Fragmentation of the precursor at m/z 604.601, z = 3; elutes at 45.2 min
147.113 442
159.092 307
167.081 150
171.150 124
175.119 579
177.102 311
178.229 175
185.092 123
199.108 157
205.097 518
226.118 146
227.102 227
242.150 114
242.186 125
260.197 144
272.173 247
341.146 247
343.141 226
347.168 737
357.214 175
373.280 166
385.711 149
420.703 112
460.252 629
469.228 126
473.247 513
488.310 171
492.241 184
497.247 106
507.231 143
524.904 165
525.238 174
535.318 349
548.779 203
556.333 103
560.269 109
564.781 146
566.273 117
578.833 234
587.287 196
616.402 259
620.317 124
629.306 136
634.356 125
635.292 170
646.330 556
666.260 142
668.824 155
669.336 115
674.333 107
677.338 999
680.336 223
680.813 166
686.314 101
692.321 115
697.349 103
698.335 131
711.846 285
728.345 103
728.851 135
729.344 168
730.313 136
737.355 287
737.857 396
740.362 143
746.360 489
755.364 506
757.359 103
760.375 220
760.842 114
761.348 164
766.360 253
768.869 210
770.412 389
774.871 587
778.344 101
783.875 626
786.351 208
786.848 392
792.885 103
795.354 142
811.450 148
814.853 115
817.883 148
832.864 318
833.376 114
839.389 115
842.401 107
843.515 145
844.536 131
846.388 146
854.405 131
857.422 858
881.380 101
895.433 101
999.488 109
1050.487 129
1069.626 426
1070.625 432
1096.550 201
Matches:
1. FGSS(ph)PQRDPNWIGDR | 0.99
Mods: phosphorylation on S4 | Theoretical neutral mass: 1810.7788 Da | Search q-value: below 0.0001
Peak labels: y(1) at 175.119, y(3) at 347.168, y(4) at 460.252, y(5) at 646.330, y(6) at 760.375, y(7) at 857.422, y(9)++ at 564.781, y(11)++ at 677.338, y(12)++ at 760.842, y(14)++ at 832.864, b(2) at 205.097, y(5)-NH3 at 629.306, y(7)-NH3++ at 420.703, y(11)-NH3++ at 668.824, y(12)-H3PO4++ at 711.846, y(13)-H3PO4++ at 755.364, y(13)-H2O++ at 795.354, y(14)-H3PO4++ at 783.875, a(2) at 177.102, internal PQRD at 497.247, immonium W at 159.092, y(12)++ M+1 at 761.348
Probable second peptide in the scan: KLDDDKPPDIC(cam)LEPR (3+), giving b(2) at 242.186, y(2) at 272.173, b(3) at 357.214, y(5) at 674.333, y(8) at 999.488, y(9) at 1096.550

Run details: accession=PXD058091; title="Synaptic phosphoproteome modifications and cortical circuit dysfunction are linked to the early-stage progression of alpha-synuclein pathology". The sample material stems from Mus musculus. Cortex homogenized in ammonium bicarbonate with inhibitors, acetone precipitated, reduced/alkylated (iodoethanol), barocycler trypsin digestion, C18 desalting, PolyMAC phosphopeptide enrichment; nanoLC C18 160-min gradient, Orbitrap Fusion Lumos DDA HCD. The sample: strain: C57; material: sensorimotor cortex homogenate; treatment: monomeric alpha-synuclein (control); time: 3 months post-injection; extract: phosphopeptide enrichment (PolyMAC). The proteins had been digested by trypsin. Instrument: Orbitrap Fusion Lumos (fragmentation by HCD).